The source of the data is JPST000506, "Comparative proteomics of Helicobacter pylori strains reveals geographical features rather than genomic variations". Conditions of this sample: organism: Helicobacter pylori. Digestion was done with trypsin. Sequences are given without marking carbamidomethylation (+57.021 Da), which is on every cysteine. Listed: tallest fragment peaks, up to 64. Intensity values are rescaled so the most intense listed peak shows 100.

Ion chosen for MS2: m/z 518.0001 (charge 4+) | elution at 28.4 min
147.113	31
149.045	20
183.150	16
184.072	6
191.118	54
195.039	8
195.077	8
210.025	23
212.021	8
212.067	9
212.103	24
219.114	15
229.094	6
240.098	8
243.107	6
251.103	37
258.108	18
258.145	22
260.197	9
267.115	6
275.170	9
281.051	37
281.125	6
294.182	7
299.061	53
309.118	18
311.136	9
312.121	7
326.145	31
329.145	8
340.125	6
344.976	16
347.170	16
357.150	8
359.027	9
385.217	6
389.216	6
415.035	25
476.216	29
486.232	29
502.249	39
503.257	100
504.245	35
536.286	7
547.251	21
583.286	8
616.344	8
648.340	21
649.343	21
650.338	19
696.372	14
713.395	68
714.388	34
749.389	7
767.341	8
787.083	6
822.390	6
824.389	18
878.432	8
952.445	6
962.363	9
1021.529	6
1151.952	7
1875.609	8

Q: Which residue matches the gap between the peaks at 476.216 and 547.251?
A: The interval measures 71.035 and matches alanine (A), residue mass 71.037.

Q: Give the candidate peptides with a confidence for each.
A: AFQEAQQNNPNNPINNQK
Conf.: 99%

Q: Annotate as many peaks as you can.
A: 147.113 [y1]; 191.118 [a2]; 219.114 [b2]; 258.145 [y2-NH3]; 275.170 [y2]; 311.136 [internal QEA-H2O]; 326.145 [internal NNP]; 329.145 [internal QEA]; 347.170 [b3]; 357.150 [internal QNN]; 389.216 [y3]; 476.216 [b4]; 486.232 [y4-NH3]; 503.257 [y4]; 536.286 [internal PNNPI]; 547.251 [b5]; 616.344 [y5]; 696.372 [y6-NH3]; 713.395 [y6]

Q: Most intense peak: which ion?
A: The peak at m/z 503.257 belongs to y4, i.e. the last 4 residues (NNQK), charge 1+.

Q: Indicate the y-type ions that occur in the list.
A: y1, y2, y3, y4, y5 and y6.